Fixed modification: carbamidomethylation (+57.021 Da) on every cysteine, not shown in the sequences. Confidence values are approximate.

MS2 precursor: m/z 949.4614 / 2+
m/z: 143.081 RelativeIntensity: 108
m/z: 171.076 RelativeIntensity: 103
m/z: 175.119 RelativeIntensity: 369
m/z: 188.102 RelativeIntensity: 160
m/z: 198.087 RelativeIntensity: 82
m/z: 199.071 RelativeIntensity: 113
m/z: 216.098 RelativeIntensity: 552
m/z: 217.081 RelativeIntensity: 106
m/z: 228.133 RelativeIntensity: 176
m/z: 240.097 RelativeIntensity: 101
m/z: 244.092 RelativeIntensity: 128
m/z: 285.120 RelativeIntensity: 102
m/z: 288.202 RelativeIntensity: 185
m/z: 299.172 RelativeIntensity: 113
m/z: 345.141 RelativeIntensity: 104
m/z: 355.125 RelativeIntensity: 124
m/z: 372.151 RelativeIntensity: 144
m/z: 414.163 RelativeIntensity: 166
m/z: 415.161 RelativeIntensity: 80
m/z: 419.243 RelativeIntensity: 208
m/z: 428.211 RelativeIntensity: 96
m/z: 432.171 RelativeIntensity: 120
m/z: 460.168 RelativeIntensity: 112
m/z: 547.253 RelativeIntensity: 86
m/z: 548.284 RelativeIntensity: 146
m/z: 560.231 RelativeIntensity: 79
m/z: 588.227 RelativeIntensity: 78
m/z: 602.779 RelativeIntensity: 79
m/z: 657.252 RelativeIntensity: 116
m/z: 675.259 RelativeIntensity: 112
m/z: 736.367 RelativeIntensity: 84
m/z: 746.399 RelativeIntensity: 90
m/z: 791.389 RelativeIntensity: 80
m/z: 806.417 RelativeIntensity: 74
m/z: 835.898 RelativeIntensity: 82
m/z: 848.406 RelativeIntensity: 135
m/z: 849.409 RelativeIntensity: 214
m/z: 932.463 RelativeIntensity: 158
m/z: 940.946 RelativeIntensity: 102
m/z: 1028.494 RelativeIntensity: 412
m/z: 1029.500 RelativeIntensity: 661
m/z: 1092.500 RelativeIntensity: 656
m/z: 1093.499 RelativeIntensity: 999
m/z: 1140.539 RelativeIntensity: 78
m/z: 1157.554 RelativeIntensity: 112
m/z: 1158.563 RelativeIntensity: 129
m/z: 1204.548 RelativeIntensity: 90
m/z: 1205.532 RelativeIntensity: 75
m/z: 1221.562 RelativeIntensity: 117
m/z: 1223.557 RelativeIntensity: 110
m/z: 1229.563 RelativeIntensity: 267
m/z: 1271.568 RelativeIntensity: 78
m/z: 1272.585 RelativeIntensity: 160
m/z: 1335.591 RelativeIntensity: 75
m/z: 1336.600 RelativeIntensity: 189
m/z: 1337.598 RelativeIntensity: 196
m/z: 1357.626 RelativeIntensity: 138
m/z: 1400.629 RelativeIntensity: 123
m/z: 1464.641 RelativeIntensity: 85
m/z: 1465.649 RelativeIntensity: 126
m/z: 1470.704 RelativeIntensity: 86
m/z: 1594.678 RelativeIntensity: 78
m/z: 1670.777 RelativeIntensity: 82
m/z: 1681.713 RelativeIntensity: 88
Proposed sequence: VQAELQHCWALQMQR [0.99]
Formula: C81H128N26O23S2; Error: -0.2 ppm; Intensity explained: 26%; Protein: Gamma-tubulin complex component 4 (TUBGCP4, Q9UGJ1); Position in protein: 488-502; Neutral mass: 1896.908 Da
Labelled peaks: y1 = 175.119, b2 = 228.133, b3 = 299.172, b4 = 428.211, y6 = 746.399, y12-H2O++ = 791.389, b7 = 806.417, y13++ = 835.898, y7 = 932.463, prec-NH3++ = 940.946, y8 = 1092.500, b10-H2O = 1205.532, b10 = 1223.557, y9 = 1229.563, y10 = 1357.626, y11 = 1470.704, y13 = 1670.777

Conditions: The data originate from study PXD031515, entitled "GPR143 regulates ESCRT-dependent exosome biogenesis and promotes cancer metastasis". The origin of the sample is Homo sapiens. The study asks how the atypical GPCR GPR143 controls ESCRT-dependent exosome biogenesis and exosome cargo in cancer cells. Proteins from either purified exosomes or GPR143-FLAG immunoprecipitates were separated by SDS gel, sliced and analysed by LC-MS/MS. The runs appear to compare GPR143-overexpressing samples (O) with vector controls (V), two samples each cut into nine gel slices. Spectra were acquired on Q Exactive.